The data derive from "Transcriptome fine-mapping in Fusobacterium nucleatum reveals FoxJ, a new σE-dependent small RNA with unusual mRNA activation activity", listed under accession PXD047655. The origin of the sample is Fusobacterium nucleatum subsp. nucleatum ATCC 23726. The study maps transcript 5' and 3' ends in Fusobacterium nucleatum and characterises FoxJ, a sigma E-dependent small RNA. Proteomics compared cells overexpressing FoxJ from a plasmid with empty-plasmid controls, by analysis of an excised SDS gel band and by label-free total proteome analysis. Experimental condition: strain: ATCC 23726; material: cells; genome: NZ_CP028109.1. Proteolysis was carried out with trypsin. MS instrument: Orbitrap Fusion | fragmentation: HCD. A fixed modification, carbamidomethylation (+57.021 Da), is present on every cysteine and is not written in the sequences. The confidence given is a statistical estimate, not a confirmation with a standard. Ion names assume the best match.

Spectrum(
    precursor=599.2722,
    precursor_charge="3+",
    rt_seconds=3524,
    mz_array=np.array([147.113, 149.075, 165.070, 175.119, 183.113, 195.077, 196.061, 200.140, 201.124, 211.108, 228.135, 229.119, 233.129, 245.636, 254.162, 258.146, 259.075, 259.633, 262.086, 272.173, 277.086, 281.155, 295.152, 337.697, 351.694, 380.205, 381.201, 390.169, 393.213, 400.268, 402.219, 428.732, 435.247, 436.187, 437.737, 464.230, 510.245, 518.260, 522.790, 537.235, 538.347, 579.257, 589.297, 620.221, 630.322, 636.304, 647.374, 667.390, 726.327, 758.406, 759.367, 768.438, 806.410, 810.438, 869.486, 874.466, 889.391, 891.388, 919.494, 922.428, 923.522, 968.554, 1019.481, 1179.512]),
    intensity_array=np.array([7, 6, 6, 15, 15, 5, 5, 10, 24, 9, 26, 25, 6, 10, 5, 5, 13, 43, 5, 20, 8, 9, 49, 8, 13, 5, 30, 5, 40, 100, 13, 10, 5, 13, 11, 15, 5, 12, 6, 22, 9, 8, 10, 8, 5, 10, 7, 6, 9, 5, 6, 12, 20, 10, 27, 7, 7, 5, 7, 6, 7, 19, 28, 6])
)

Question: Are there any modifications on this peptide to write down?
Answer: Yes. On the peptide: oxidation on M5.

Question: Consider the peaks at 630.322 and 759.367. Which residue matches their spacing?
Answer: They sit 129.045 apart, and that matches glutamate (E) (residue mass 129.043).

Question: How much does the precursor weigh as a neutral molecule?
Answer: 1794.795 Da, calculated as (m/z − 1.00728) × 3.

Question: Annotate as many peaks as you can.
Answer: 147.113: y1, 200.140: a2, 211.108: b2-17, 228.135: b2, 390.169: internal IEM[Oxidation], 400.268: y3, 510.245: y8^2, 620.221: internal PYEDD, 630.322: y5, 759.367: y6, 922.428: y7, 1019.481: y8, 1179.512: y9

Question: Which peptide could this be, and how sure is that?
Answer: LNIEM[Oxidation]CPYEDDPRK
Assignment confidence: confident
Likely also present: RSHHALTAIGLVTCEK, 3+, precursor 598.32. Ions: 381.201: b3, 436.187: y3, 518.260: b4, 537.235: y4, 589.297: b5, 636.304: y5, 806.410: y7, 874.466: b8, 919.494: y8